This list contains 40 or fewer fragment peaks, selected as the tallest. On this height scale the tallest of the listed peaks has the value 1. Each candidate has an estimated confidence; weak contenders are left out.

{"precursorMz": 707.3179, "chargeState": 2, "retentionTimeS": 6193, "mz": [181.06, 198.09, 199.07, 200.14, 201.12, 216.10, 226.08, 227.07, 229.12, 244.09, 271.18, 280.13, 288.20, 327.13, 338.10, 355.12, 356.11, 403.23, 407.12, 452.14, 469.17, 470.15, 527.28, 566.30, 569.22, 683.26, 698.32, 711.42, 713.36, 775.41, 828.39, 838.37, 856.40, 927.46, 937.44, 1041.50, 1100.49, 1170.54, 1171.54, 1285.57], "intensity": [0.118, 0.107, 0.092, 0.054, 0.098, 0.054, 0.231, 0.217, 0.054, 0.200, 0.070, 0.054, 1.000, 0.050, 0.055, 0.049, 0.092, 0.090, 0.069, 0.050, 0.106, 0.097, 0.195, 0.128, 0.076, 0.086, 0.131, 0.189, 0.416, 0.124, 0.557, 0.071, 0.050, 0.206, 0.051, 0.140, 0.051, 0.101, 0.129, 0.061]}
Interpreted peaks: {"288.20": "y2 +LR", "403.23": "y3 +D", "566.30": "y4 +Y", "713.36": "y5 +F", "828.39": "y6 +D", "927.46": "y7 +V", "1041.50": "y8 +N", "1170.54": "y9 +E", "1285.57": "y10 +D", "244.09": "b2 +QD", "271.18": "y2-NH3", "226.08": "b2-H2O", "227.07": "b2-NH3", "355.12": "b3-H2O", "356.11": "b3-NH3", "469.17": "b4-H2O", "470.15": "b4-NH3", "569.22": "b5-NH3", "683.26": "b6-H2O", "216.10": "a2", "698.32": "p-H2O++", "201.12": "internal DL-CO", "229.12": "internal DL", "1171.54": "y9 isotope"}
Proposed sequence: QDENVDFYDLR (very strong)
Calculated mass: 1412.6208 Da | Mass error: +0.3 ppm | Cleavages seen: 9 of 10 | From protein: Phenylalanine--tRNA ligase beta subunit (pheT, Q8KEF9) | Organism: Chlorobaculum tepidum | Measured neutral mass: 1412.621 Da | Residues the ladder does not order: L10-R11

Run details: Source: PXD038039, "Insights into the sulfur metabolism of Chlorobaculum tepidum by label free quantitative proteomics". Sample organism: Chlorobaculum tepidum TLS. Experimental condition: material: whole cell lysate; time: 20 hours post incubation. Peptides were generated by digestion with trypsin. The spectra were recorded with HCD fragmentation.